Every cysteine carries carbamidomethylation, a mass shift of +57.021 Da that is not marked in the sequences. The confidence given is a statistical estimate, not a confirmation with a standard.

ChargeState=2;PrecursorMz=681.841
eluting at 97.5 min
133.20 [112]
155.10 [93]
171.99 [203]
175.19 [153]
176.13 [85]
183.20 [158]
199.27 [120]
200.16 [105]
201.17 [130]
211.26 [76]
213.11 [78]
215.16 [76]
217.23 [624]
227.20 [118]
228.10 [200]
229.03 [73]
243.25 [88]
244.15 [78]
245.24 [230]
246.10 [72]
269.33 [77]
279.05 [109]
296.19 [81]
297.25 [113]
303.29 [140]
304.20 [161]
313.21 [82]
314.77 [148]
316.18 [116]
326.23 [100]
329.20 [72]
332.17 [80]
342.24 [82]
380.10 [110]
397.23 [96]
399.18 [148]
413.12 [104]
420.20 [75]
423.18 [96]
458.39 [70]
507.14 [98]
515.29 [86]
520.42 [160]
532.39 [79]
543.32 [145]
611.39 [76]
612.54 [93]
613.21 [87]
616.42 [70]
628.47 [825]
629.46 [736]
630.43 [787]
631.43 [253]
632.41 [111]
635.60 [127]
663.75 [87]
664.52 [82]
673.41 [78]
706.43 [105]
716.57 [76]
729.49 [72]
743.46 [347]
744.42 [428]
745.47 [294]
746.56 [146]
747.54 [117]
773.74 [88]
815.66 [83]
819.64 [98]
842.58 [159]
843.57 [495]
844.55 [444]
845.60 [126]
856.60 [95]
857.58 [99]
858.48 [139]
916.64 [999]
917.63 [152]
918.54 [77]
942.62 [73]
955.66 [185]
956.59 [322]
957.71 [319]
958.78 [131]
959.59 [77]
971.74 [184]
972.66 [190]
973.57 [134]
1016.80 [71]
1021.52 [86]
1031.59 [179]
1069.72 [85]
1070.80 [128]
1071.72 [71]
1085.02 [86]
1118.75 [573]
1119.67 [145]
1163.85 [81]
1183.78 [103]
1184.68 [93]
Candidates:
  MLSDPIADMLTR, probability 0.99
PTMs: none
Elemental formula: C57H99N15O19S2
Calculated mass: 1361.6683 Da
Intensity explained: 28%
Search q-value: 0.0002
Protein match: Small ribosomal subunit protein uS8 (rpsH, Q9RSL4)
Location: 1-12
Species: Deinococcus radiodurans
Measured neutral mass: 1361.667 Da
Residues whose order the peaks leave open: A7-D8, M9-T11
Annotation:
- y1, 175.19
- a2, 217.23
- b2-H2O, 227.20
- b2, 245.24
- a3, 304.20
- b3, 332.17
- y4, 520.42
- y11^2+, 616.42
- y6, 706.43
- y7, 819.64
- b8, 843.57
- y8, 916.64
- y8 M+1, 917.63
- b9-H2O, 956.59
- y9, 1031.59
- b10-H2O, 1069.72
- y10, 1118.75
- y10 M+1, 1119.67

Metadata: Sample source (organism): Deinococcus radiodurans R1 = ATCC 13939 = DSM 20539. The sample: strain: R1 (ATCC 13939); material: whole-cell lysate; genotype: wild type; treatment: 8-oxoG-modified RNA bait; medium: TGY; time: harvested at OD600 0.8; extract: RNA affinity pull-down eluate. Proteolysis: trypsin. Frag. method: HCD. Fragment m/z values are accurate only to about 0.5.